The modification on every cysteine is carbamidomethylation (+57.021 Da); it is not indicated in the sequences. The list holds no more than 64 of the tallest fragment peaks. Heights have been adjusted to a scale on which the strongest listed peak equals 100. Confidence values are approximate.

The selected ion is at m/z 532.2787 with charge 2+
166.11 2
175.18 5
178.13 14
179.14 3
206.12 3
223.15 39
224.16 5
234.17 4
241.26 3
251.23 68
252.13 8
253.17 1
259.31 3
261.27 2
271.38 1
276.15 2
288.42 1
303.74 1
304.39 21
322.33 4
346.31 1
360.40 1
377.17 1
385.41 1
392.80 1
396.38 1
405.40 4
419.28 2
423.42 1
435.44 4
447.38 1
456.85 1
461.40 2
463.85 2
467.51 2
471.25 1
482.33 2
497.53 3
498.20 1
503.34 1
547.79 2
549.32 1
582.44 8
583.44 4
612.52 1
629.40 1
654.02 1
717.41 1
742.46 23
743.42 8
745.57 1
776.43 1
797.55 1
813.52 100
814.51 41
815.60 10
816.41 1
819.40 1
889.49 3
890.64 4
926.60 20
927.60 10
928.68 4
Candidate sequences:
1) HLACFFLR | 0.99
Modifications: only the fixed ones
Molecular formula: C50H74N14O10S
Theoretical neutral mass: 1062.5433 Da
Error: -0.4 ppm
Share of listed intensity explained: 75%
Bond coverage: 6 of 7
Neutral mass: 1062.543 Da
Annotation:
ion	m/z
y1	175.18
y3	435.44
y4	582.44
y5	742.46
y6	813.52
y7	926.60
b2	251.23
b3	322.33
b7	889.49
b2-NH3	234.17
b3-H2O	304.39
a2	223.15
y5 13C	743.42
y6 13C	814.51
y7 13C	927.60

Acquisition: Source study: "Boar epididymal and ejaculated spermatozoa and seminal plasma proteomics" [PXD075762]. The sample was sourced from Sus scrofa domesticus. Sample details: strain: Pietrain; material: epididymal spermatozoa; health: mature fertile; fraction: gel band 15; extract: SDS extraction, SDS-PAGE in-gel tryptic digest. The protease here was trypsin. Run on LTQ Orbitrap Velos, fragmented with CID. Fragments were measured at unit resolution, so match them within 0.5 m/z.